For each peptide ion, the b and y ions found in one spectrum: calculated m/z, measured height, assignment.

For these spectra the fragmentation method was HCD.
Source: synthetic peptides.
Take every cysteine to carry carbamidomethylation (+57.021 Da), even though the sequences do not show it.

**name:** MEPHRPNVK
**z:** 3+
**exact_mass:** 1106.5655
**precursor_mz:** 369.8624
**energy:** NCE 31
# Mass | int | label
147.1128 | 28 | y1
246.1812 | 9 | y2
261.0904 | 21 | b2
307.1927 | 3 | y5^2
375.7221 | 65 | y6^2
424.2485 | 100 | y7^2
457.2769 | 22 | y4
488.7698 | 3 | y8^2
613.3780 | 29 | y5
750.4370 | 51 | y6

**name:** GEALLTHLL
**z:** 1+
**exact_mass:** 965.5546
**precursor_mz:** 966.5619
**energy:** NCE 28
# Mass | int | label
245.1860 | 1 | y2
258.1085 | 8 | b3
371.1925 | 10 | b4
382.2449 | 55 | y3
483.2926 | 38 | y4
484.2766 | 5 | b5
585.3243 | 11 | b6
596.3766 | 14 | y5
709.4607 | 6 | y6
722.3832 | 56 | b7
780.4978 | 9 | y7
835.4672 | 100 | b8

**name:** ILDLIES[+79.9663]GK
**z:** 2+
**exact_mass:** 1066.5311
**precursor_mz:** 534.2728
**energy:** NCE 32
# Mass | int | label
147.1128 | 28 | y1
227.1754 | 55 | b2
342.2024 | 58 | b3
371.1326 | 9 | y3
500.1752 | 8 | y4
613.2593 | 16 | y5
726.3433 | 27 | y6
841.3703 | 100 | y7
954.4543 | 35 | y8

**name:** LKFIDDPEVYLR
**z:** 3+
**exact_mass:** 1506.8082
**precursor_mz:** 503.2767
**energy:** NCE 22
# Mass | int | label
175.1190 | 4 | y1
226.1368 | 7 | y3^2
242.1863 | 14 | b2
275.6710 | 18 | y4^2
288.2030 | 13 | y2
366.7000 | 15 | b6^2
388.7187 | 84 | y6^2
415.2263 | 15 | b7^2
446.2322 | 7 | y7^2
451.2664 | 100 | y3
479.7477 | 21 | b8^2
502.3388 | 8 | b4
503.7456 | 3 | y8^2
529.2819 | 6 | b9^2
550.3348 | 90 | y4
560.2877 | 1 | y9^2
617.3657 | 10 | b5
633.8219 | 6 | y10^2
679.3774 | 19 | y5
697.8694 | 6 | y11^2
732.3926 | 45 | b6
776.4301 | 12 | y6
829.4454 | 4 | b7
891.4570 | 1 | y7
958.4880 | 37 | b8
1006.4840 | 4 | y8
1057.5564 | 4 | b9

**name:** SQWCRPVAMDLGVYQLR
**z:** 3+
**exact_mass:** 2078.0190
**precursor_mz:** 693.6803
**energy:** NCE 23
# Mass | int | label
175.1190 | 5 | y1
216.0979 | 40 | b2
288.2030 | 5 | y2
402.1772 | 7 | b3
416.2616 | 10 | y3
424.7531 | 7 | y7^2
457.7187 | 7 | b7^2
493.2373 | 17 | b8^2
547.7868 | 5 | y9^2
558.7575 | 14 | b9^2
579.3250 | 55 | y4
616.2710 | 52 | b10^2
672.8130 | 29 | b11^2
678.3933 | 21 | y5
701.3237 | 29 | b12^2
718.3090 | 5 | b5
735.4148 | 98 | y6
750.8580 | 12 | b13^2
759.4165 | 7 | y13^2
839.4318 | 26 | y14^2
848.4988 | 14 | y7
914.4301 | 10 | b7
932.4715 | 100 | y15^2
963.5258 | 17 | y8
985.4672 | 10 | b8
1094.5663 | 7 | y9
1116.5077 | 5 | b9
1165.6034 | 5 | y10
1231.5347 | 12 | b10

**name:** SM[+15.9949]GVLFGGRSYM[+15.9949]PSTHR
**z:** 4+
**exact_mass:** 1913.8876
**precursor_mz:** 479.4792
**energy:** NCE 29
# Mass | int | label
175.1190 | 9 | y1
207.1164 | 1 | y3^2
235.0747 | 18 | b2
292.0962 | 7 | b3
299.1588 | 14 | y5^2
312.1779 | 6 | y2
391.1646 | 10 | b4
413.2256 | 26 | y3
422.1999 | 1 | y11^3
461.2342 | 1 | b9^2
471.2227 | 11 | y12^3
500.2576 | 11 | y4
504.2487 | 11 | b5
504.7502 | 2 | b10^2
508.9174 | 12 | y13^3
560.9473 | 3 | y15^3
586.2819 | 5 | b11^2
597.3104 | 54 | y5
604.2855 | 11 | y10^2
632.7962 | 100 | y11^2
651.3171 | 1 | b6
659.7996 | 1 | b12^2
706.3304 | 100 | y12^2
762.8724 | 47 | y13^2
1008.4931 | 2 | b10

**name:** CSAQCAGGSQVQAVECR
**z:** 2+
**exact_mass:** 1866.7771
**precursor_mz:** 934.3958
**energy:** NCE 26
# Mass | int | label
175.1190 | 9 | y1
248.0699 | 13 | b2
319.1071 | 17 | b3
335.1496 | 24 | y2
447.1656 | 33 | b4
464.1922 | 88 | y3
563.2606 | 30 | y4
607.1963 | 15 | b5
634.2977 | 52 | y5
678.2334 | 19 | b6
711.3167 | 6 | y13^2
735.2549 | 8 | b7
762.3563 | 58 | y6
775.3459 | 23 | y14^2
792.2763 | 5 | b8
810.8645 | 19 | y15^2
861.4247 | 28 | y7
879.3083 | 6 | b9
989.4833 | 17 | y8
1007.3669 | 7 | b10
1076.5153 | 22 | y9
1106.4353 | 26 | b11
1133.5367 | 36 | y10
1190.5582 | 100 | y11
1234.4939 | 13 | b12
1261.5953 | 57 | y12
1305.5310 | 13 | b13
1404.5995 | 24 | b14
1421.6260 | 56 | y13
1533.6421 | 7 | b15
1549.6846 | 10 | y14
1620.7217 | 3 | y15
1693.6727 | 2 | b16